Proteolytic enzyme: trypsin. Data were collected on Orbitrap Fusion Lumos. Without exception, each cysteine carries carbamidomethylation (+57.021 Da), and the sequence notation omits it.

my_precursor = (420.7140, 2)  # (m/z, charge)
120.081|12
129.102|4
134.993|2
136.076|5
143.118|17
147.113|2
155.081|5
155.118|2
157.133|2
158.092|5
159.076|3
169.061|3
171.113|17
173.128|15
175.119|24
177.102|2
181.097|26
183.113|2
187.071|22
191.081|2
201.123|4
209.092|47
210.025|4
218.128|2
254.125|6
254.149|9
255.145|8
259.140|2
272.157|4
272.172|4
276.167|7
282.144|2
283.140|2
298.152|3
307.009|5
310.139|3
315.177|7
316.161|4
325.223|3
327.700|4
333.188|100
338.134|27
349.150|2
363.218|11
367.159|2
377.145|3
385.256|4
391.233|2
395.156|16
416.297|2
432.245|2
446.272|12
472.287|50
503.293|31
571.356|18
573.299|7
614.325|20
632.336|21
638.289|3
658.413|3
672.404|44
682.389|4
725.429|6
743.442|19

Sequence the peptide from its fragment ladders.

At charge 2+, a precursor m/z of 420.7140 gives a neutral mass of 839.413 Da.

Beginning at water plus a proton (19.018), read the y ions from the C-terminus:
y1 175.119: +156.101 = R
y2 276.167: +101.048 = T
y3 333.188: +57.021 = G
y4 446.272: +113.084 = L/I
y5 503.293: +57.021 = G
y6 632.336: +129.043 = E
MH+ minus the last y ion: 208.08 = possibly A + H (order not shown)

b-ion series, N-terminus onward, starting at 1.007 (a proton):
b2 209.092: +208.085 = possibly A + H (order not shown)
b3 338.134: +129.042 = E
b4 395.156: +57.022 = G

Sequence with mass gaps: (208.085 Da)EGLGTR. L is written for L/I.

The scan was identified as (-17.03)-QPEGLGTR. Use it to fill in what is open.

- (-17.03)-QP: calculated 208.085, observed 208.085
The peptide's calculated mass is 839.414 Da.

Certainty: confident
Peak identities: 143.118 internal GL-CO | 158.092 y1-NH3 | 159.076 internal GT | 169.061 internal EG-H2O | 171.113 internal GL | 175.119 y1 | 181.097 a2 | 187.071 internal EG | 191.081 b2-H2O | 209.092 b2 | 259.140 y2-NH3 | 276.167 y2 | 310.139 a3 | 315.177 y3-H2O | 316.161 y3-NH3 | 333.188 y3 | 338.134 b3 | 367.159 a4 | 377.145 b4-H2O | 395.156 b4 | 446.272 y4 | 503.293 y5 | 614.325 y6-H2O | 632.336 y6